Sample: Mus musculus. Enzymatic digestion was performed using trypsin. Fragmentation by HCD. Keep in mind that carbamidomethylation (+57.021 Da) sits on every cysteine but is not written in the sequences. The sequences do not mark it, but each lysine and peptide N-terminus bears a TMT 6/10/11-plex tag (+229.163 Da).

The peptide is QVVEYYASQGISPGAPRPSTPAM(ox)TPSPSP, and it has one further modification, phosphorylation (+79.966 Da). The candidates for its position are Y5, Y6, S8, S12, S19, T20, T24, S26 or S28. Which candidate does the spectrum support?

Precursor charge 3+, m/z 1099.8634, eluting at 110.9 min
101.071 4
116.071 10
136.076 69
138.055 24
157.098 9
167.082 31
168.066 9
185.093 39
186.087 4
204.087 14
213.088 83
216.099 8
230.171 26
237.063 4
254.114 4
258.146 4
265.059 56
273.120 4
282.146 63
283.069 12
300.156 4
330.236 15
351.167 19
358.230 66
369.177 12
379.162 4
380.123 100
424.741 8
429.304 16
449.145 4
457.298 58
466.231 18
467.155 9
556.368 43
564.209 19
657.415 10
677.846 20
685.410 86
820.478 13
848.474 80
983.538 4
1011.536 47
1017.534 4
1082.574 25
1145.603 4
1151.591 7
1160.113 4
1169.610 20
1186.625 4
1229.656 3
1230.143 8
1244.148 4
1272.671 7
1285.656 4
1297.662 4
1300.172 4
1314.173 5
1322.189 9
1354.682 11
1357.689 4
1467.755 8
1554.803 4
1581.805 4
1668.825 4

Modification at S28 explains y2 at 283.069 and y3 at 380.123; modification at S26 does not. y2 at 283.069, y3 at 380.123 and y5 at 564.209: consistent with S28, not with T24. y2 at 283.069, y3 at 380.123 and y5 at 564.209 will fit S28 but will not fit T20. It is on S28, making the peptide QVVEYYASQGISPGAPRPSTPAM(ox)TPSPS(ph)P.

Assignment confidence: 0.99
Ion assignments: 116.071 y1 +P; 283.069 y2 +S(ph); 380.123 y3 +P; 467.155 y4 +S; 564.209 y5 +P; 358.230 b1 +Q; 457.298 b2 +V; 556.368 b3 +V; 685.410 b4 +E; 848.474 b5 +Y; 1011.536 b6 +Y; 1082.574 b7 +A; 1169.610 b8 +S; 1297.662 b9 +Q; 1354.682 b10 +G; 1554.803 b12 +IS; 185.093 y2-H3PO4; 265.059 y2-H2O; 282.146 y3-H3PO4; 369.177 y4-H3PO4; 449.145 y4-H2O; 466.231 y5-H3PO4; 1151.591 b8-H2O; 330.236 a1; 429.304 a2; 657.415 a4; 820.478 a5; 983.538 a6; 186.087 int(QG); 216.099 int(SQ); 258.146 int(GIS); 273.120 int(SQG); 101.071 immonium Q; 136.076 immonium Y; 230.171 whole tag